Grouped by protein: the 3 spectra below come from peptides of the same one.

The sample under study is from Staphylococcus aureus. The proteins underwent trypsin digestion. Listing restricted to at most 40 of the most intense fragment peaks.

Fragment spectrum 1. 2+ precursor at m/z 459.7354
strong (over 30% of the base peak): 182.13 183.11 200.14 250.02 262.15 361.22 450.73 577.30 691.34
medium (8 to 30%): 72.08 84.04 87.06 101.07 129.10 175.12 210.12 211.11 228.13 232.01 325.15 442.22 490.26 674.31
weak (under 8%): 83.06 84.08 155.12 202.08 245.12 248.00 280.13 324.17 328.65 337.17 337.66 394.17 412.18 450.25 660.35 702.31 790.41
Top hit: QVNSEVSR (very strong)
Marked peaks: 175.12 [y(1)], 262.15 [y(2)], 361.22 [y(3)], 490.26 [y(4)], 577.30 [y(5)], 691.34 [y(6)], 790.41 [y(7)], 228.13 [b(2)], 245.12 [y(2)-NH3], 674.31 [y(6)-NH3], 337.17 [y(6)-H2O 2+], 337.66 [y(6)-NH3 2+], 210.12 [b(2)-H2O], 211.11 [b(2)-NH3], 324.17 [b(3)-H2O], 325.15 [b(3)-NH3], 412.18 [b(4)-NH3], 101.07 [a(1)], 200.14 [a(2)], 450.73 [precursor-H2O 2+], 202.08 [int NS], 72.08 [immonium V], 84.04 [immonium E-H2O], 87.06 [immonium N]

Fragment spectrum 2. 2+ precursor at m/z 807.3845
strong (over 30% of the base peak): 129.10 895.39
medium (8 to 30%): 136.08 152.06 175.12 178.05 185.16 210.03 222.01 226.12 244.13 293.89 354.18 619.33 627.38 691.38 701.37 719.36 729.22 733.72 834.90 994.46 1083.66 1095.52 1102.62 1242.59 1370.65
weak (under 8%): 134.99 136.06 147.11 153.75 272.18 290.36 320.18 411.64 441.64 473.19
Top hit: KDQFTVPFVC[+57.0215]GC[+57.0215]R (very strong)
Marked peaks: 175.12 [y(1)], 895.39 [y(7)], 994.46 [y(8)], 1095.52 [y(9)], 1242.59 [y(10)], 1370.65 [y(11)], 244.13 [b(2)], 719.36 [b(6)], 226.12 [b(2)-H2O], 354.18 [b(3)-H2O], 701.37 [b(6)-H2O], 691.38 [a(6)]

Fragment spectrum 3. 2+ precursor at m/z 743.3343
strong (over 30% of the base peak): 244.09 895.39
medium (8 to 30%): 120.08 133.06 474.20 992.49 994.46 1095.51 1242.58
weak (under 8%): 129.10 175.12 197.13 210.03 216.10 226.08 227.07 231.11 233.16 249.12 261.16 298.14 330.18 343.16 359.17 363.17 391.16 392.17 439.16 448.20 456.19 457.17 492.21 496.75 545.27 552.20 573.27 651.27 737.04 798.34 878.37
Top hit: DQFTVPFVC[+57.0215]GC[+57.0215]R (very strong)
Marked peaks: 175.12 [y(1)], 392.17 [y(3)], 552.20 [y(4)], 651.27 [y(5)], 798.34 [y(6)], 895.39 [y(7)], 448.20 [y(7) 2+], 994.46 [y(8)], 1095.51 [y(9)], 1242.58 [y(10)], 244.09 [b(2)], 391.16 [b(3)], 492.21 [b(4)], 878.37 [y(7)-NH3], 226.08 [b(2)-H2O], 227.07 [b(2)-NH3], 474.20 [b(4)-H2O], 573.27 [b(5)-H2O], 216.10 [a(2)], 363.17 [a(3)], 197.13 [int VP], 231.11 [int FT-H2O], 249.12 [int FT], 120.08 [immonium F]

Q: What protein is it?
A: Pyridoxal 5'-phosphate synthase subunit PdxS (pdxS, P60797).

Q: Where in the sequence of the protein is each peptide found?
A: KDQFTVPFVCGCR (119-131), DQFTVPFVCGCR (120-131), QVNSEVSR (167-174).

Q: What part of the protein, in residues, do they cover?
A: 21 of 295 residues; coverage 7%.